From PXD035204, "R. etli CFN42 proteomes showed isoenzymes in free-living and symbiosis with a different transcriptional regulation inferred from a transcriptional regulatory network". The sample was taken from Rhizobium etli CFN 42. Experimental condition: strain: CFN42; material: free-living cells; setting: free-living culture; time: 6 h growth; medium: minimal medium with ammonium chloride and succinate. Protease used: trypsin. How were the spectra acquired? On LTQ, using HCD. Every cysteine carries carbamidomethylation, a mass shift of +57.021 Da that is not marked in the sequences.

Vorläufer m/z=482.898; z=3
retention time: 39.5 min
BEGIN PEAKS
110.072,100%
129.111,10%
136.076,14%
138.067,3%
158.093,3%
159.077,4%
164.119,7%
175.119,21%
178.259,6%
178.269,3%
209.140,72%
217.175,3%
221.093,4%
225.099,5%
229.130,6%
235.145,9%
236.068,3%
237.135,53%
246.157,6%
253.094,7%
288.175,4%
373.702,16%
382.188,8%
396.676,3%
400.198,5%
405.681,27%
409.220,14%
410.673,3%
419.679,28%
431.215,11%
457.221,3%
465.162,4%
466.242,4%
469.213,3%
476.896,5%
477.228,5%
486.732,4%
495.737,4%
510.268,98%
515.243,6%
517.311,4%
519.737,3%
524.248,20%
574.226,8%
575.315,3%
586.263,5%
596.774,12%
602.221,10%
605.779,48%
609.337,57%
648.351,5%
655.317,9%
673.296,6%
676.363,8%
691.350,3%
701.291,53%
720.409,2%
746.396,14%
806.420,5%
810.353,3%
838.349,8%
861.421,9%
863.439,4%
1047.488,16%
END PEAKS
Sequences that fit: {"HVYGEDHVTYAR": "99%"}
Modified residues: none | Molecular formula: C64H91N19O20 | Monoisotopic mass: 1445.6688 Da | Share of listed intensity explained: 85% | Bond coverage: 11 of 11 | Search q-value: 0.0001 | From protein: Cysteine--tRNA ligase (cysS, Q2KAA8) | Position in protein: 61-72 | Species: Rhizobium etli | Neutral mass: 1445.672 Da
Fragment matches: 175.119 = y1 | 246.157 = y2 | 409.220 = y3 | 510.268 = y4 | 609.337 = y5 | 746.396 = y6 | 373.702 = y6++ | 861.421 = y7 | 431.215 = y7++ | 495.737 = y8++ | 1047.488 = y9 | 524.248 = y9++ | 605.779 = y10++ | 655.317 = y11++ | 237.135 = b2 | 400.198 = b3 | 457.221 = b4 | 586.263 = b5 | 701.291 = b6 | 838.349 = b7 | 419.679 = b7++ | 469.213 = b8++ | 519.737 = b9++ | 158.093 = y1-NH3 | 229.130 = y2-NH3 | 486.732 = y8-H2O++ | 515.243 = y9-H2O++ | 596.774 = y10-H2O++ | 382.188 = b3-H2O | 410.673 = b7-H2O++ | 209.140 = a2 | 673.296 = a6 | 810.353 = a7 | 476.896 = precursor-H2O+++ | 221.093 = int. YG | 225.099 = int. DH-CO | 253.094 = int. DH | 465.162 = int. YGED | 110.072 = Imm-H | 136.076 = Imm-Y | 477.228 = precursor-H2O+++ isotope